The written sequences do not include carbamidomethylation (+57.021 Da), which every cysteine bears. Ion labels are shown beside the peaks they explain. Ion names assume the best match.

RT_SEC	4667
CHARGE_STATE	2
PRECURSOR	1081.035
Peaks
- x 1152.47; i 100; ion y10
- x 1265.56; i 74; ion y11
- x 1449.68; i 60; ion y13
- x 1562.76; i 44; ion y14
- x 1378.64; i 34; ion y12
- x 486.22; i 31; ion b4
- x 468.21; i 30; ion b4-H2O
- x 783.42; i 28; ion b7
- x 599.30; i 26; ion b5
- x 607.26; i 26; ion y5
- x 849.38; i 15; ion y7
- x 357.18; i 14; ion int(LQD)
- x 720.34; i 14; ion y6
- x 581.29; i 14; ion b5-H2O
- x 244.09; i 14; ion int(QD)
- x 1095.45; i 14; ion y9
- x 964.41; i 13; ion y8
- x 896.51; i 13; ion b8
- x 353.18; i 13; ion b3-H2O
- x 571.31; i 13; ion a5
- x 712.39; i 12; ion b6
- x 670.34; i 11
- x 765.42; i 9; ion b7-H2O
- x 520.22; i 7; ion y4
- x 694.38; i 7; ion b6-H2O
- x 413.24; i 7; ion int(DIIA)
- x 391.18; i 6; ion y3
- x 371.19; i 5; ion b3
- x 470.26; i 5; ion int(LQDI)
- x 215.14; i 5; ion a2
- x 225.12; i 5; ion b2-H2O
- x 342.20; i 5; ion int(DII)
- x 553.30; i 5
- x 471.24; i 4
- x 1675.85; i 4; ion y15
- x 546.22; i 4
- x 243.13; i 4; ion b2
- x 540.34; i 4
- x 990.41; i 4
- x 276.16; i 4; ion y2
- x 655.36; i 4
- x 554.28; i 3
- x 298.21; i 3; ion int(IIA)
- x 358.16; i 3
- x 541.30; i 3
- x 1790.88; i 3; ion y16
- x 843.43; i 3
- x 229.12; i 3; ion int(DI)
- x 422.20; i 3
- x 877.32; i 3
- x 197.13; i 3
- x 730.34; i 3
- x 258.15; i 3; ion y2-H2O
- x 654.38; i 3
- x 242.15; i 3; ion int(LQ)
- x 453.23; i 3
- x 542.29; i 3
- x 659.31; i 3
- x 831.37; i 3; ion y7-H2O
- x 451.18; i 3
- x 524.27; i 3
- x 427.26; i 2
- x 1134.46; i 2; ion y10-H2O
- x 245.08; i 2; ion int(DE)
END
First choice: ELQDIIAILGMDELSEDEK (prob. 0.99)
Modified residues: none
Share of listed intensity explained: 90%
Neutral mass: 2160.055 Da
Residues the ladder does not order: E1-L2, E18-K19

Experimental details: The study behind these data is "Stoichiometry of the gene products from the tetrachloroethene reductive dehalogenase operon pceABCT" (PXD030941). Proteins were proteolysed with trypsin. MS/MS acquired on Orbitrap Exploris 480.